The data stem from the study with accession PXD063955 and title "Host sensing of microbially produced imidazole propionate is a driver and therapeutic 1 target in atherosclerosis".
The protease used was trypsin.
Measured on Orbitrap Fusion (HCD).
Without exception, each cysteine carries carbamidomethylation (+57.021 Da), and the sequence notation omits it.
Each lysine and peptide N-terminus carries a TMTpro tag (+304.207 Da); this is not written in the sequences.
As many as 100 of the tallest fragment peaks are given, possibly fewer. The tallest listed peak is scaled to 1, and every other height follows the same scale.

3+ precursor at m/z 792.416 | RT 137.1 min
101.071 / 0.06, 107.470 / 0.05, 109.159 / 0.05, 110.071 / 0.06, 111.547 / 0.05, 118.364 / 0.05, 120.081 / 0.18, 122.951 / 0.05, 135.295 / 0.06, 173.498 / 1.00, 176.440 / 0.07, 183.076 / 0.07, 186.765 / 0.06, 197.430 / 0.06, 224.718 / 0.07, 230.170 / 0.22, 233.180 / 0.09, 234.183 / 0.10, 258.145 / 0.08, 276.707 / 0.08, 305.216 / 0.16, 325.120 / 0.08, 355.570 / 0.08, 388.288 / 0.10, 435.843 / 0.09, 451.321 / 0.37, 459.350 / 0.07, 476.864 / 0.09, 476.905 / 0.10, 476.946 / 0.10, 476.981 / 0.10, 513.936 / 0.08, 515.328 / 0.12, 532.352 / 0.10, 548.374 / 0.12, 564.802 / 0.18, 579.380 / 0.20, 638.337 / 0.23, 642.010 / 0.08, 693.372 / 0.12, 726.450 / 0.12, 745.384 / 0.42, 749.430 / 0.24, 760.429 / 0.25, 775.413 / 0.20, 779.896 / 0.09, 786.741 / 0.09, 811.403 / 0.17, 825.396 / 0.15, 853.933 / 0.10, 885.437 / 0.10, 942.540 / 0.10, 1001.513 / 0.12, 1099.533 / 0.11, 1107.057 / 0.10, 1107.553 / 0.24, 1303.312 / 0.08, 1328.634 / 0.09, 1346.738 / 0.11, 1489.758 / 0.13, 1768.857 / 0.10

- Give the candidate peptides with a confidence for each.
  ARPPSEGEFVDCFQK (0.99)

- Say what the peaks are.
  101.071,imm Q
120.081,imm F
305.216,tag ion
451.321,y1
515.328,b2-NH3
532.352,b2
564.802,b8++
579.380,y2
638.337,b9++
726.450,b4
745.384,b11++
786.741,precursor-NH3+++
825.396,b12++
942.540,b6
1001.513,y5
1489.758,b11

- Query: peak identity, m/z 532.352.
  The ion b2 accounts for m/z 532.352: the first 2 residues (AR), charge 1+.

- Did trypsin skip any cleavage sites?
  No site was missed.

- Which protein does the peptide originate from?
  Epidermal growth factor receptor kinase substrate 8-like protein 2 (Eps8l2, Q99K30), residues 309 to 323.

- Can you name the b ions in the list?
  b2, b4, b6, b8, b9, b11 and b12.